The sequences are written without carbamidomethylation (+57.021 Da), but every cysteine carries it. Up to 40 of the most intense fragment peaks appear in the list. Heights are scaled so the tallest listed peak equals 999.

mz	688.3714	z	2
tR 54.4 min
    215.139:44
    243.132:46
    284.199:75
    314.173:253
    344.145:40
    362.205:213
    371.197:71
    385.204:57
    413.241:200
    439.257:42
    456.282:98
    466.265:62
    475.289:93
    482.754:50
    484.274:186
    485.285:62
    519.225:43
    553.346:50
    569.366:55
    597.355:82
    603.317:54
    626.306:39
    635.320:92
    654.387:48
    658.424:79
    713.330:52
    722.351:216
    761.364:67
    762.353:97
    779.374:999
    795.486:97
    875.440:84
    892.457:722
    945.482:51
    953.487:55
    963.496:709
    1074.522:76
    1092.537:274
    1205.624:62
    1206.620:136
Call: AVLEALGSCLTNK
Chance of being right: 99%
Could also be: none in contention
Elemental formula: C58H102N16O20S
Calculated monoisotopic mass: 1374.7177 Da
Share of listed intensity explained: 85%
What each peak is:
    215.139:44 <internal LT>
    243.132:46 <internal LE>
    284.199:75 <b3+>
    314.173:253 <internal LEA>
    344.145:40 <?>
    362.205:213 <y3+>
    371.197:71 <?>
    385.204:57 <?>
    413.241:200 <b4+>
    439.257:42 <?>
    456.282:98 <a5+>
    466.265:62 <b5-H2O+>
    475.289:93 <y4+>
    482.754:50 <?>
    484.274:186 <b5+>
    485.285:62 <?>
    519.225:43 <?>
    553.346:50 <?>
    569.366:55 <a6+>
    597.355:82 <b6+>
    603.317:54 <y11++>
    626.306:39 <?>
    635.320:92 <y5+>
    654.387:48 <b7+>
    658.424:79 <?>
    713.330:52 <?>
    722.351:216 <y6+>
    761.364:67 <y7-H2O+>
    762.353:97 <y7-NH3+>
    779.374:999 <y7+>
    795.486:97 <?>
    875.440:84 <y8-NH3+>
    892.457:722 <y8+>
    945.482:51 <y9-H2O+>
    953.487:55 <?>
    963.496:709 <y9+>
    1074.522:76 <y10-H2O+>
    1092.537:274 <y10+>
    1205.624:62 <y11+>
    1206.620:136 <?>

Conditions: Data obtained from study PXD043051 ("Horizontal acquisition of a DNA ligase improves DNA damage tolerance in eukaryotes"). organism=Adineta vaga. Sample conditions: material: whole animal soluble protein extract. Proteins were cut into peptides with trypsin. Instrument = timsTOF Pro.